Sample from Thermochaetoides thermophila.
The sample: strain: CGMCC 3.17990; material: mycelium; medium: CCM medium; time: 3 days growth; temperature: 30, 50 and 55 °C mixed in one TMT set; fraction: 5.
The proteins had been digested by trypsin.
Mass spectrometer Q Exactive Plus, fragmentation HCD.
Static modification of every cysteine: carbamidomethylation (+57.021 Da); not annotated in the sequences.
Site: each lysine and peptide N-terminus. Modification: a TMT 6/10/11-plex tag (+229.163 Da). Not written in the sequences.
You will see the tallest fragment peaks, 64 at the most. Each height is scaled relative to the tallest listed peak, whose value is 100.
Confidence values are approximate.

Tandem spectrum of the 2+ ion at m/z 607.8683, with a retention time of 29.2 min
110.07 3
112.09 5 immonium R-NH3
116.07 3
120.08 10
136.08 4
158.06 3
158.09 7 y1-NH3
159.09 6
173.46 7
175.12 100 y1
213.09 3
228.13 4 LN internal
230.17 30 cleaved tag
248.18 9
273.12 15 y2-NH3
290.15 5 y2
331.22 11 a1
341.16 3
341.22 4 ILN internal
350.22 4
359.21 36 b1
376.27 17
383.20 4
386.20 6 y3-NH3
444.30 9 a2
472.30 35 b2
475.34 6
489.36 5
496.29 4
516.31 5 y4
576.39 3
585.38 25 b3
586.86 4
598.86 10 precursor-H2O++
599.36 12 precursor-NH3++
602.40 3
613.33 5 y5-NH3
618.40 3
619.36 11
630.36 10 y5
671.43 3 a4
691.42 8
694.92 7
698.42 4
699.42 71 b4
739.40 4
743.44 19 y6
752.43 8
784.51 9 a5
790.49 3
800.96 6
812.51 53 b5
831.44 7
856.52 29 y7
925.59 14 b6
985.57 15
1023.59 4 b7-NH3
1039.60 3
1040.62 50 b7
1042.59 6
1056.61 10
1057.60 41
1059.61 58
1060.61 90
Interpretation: EILNLIDR [firm]
Modified residues: only the fixed ones
Monoisotopic mass: 1213.7233 Da
Precursor error: -1.1 ppm
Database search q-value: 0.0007
Protein: Putative calcium ion binding protein (CTHT_0001950, G0RZ74)
Location: 97-104
Stretches of unproven order: none